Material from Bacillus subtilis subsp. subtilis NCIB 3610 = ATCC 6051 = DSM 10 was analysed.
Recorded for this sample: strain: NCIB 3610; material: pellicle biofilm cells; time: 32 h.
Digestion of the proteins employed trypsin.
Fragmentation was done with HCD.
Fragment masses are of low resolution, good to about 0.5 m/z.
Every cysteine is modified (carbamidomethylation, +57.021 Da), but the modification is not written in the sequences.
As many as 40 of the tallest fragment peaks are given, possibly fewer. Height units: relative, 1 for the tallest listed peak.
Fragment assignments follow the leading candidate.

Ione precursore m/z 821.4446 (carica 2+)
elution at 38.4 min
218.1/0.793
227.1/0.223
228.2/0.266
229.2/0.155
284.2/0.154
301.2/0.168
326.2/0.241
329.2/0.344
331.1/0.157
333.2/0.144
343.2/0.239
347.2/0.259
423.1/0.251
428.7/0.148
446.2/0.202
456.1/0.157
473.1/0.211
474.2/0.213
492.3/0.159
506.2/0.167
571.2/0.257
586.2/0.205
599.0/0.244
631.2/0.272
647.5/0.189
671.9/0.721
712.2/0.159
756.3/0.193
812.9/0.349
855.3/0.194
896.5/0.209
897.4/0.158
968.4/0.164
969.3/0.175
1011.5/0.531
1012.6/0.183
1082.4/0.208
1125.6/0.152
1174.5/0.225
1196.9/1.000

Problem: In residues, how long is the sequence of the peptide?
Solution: 15 residues long.

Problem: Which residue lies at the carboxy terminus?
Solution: Lysine [K].

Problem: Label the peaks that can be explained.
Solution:
218.1: y2
329.2: y3-H2O
347.2: y3
423.1: y8^2+
446.2: y4
506.2: b9^2+
599.0: b11^2+
631.2: y6
671.9: y12^2+
896.5: b8
1011.5: b9
1012.6: b9 M+1
1082.4: b10

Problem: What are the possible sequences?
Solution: IADLREVVDANVEAK, probability 0.99

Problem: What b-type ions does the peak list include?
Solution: b8, b9, b10 and b11.

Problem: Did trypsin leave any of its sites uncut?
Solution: 1 altogether: after R5.

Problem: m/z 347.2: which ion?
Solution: m/z 347.2: y3, the last 3 residues (EAK), charge 1+.